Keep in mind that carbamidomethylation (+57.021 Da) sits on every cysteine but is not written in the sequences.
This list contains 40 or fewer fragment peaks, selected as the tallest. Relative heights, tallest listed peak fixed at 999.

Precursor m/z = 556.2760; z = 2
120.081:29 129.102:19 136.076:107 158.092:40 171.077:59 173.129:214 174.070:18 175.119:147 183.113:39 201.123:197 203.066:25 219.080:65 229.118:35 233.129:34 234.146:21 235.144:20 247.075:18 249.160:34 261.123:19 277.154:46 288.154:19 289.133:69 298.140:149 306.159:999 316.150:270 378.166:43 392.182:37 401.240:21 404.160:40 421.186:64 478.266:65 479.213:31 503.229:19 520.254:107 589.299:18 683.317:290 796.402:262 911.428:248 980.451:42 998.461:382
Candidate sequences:
* ISDLYVDMR, 99%
Molecular formula: C48H78N12O16S
Explained intensity: 93%
Bond coverage: 8 of 8
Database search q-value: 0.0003
Neutral mass: 1110.537 Da
Residues the ladder does not order: none
Peak annotations: 175.119 y1 | 306.159 y2 | 421.186 y3 | 520.254 y4 | 683.317 y5 | 796.402 y6 | 911.428 y7 | 998.461 y8 | 201.123 b2 | 316.150 b3 | 158.092 y1-17 | 289.133 y2-17 | 404.160 y3-17 | 503.229 y4-17 | 980.451 y8-18 | 183.113 b2-18 | 298.140 b3-18 | 173.129 a2 | 288.154 a3 | 203.066 int. SD | 219.080 int. DM-28 | 229.118 int. DL | 247.075 int. DM | 249.160 int. LY-28 | 277.154 int. LY | 378.166 int. YVD | 392.182 int. DLY | 479.213 int. SDLY | 136.076 immonium Y

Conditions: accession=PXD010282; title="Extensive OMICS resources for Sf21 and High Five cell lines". The study's record names Spodoptera frugiperda and Trichoplusia ni. Sample conditions: strain: Sf21; material: cells; extract: tryptic peptides, high pH reversed-phase prefractionated; method: MaxQuant Andromeda peak list, HCD FTMS. Digestion enzyme: trypsin. Fragment peaks have been charge-reduced to 1+ wherever their charge could be determined.